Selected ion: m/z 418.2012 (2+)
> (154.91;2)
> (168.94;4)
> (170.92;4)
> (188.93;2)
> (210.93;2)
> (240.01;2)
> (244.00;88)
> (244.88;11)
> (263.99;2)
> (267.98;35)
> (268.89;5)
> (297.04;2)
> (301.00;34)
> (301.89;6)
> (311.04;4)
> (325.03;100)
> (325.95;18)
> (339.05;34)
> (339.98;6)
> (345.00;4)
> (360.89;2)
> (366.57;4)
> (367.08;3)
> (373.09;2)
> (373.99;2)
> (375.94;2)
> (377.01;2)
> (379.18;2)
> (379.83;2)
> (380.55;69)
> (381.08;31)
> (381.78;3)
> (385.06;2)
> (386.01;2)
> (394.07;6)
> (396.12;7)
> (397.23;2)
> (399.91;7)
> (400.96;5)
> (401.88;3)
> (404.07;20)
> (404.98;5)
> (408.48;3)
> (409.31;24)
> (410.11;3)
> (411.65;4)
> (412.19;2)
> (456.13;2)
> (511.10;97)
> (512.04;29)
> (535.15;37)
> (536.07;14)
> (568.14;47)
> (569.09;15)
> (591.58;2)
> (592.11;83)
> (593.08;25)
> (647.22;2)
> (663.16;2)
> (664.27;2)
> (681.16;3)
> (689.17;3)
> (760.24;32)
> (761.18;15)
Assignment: STM(+15.99)QAGPK (60%)
Observed mass: 834.388 Da
Assigned peaks:
- b2-H2O, 170.92
- y2, 244.00
- y3, 301.00
- parent-H2O²⁺, 409.31
- b5, 535.15
- b5 isotope, 536.07
- b6, 592.11
- b6 isotope, 593.08
- y6, 647.22
- b7, 689.17

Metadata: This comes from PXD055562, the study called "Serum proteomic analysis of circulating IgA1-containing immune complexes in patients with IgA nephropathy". Source organism: Homo sapiens. Sample details: material: blood serum; extract: monomeric IgA1 fraction. Digestion was done with trypsin. These spectra were measured on LTQ Orbitrap Velos. Low-resolution MS/MS; allow 0.5 m/z on fragment masses.